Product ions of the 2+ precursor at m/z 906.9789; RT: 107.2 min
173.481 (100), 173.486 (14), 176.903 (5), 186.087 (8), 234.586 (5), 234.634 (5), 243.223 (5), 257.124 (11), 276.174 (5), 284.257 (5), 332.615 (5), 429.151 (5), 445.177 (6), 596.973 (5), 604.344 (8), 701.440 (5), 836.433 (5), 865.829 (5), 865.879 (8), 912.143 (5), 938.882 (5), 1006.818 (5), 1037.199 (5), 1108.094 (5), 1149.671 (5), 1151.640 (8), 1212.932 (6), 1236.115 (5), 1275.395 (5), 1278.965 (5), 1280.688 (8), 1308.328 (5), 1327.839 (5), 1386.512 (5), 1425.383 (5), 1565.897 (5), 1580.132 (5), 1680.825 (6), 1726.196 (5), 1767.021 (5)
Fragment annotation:
- y6, 604.344
- y11, 1151.640
- y12 +E, 1280.688
- b2 +AN, 186.087
- b3 +A, 257.124
Top hit: ANALYEGTYLLGTSIAR
Probability correct: 80%
Alternatives: another sequence or form (20%)
Precursor neutral mass: 1811.943 Da

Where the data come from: Sample organism: Chlamydomonas reinhardtii. Soluble secretome of mating Chlamydomonas reinhardtii gametes (plus and minus mixed) was analysed to find proteases and cleaved extracellular matrix proteins such as pherophorins. Proteins were fractionated by SDS-PAGE gel slices and identified by LC-MS/MS. Runs are replicate secretome preparations without a comparison between conditions. Recorded for this sample: material: soluble secretome of mating gametes; extract: SDS-PAGE gel slice, tryptic digest. For digestion, trypsin was used. The instrument in this experiment was Orbitrap Fusion; ions were fragmented by HCD.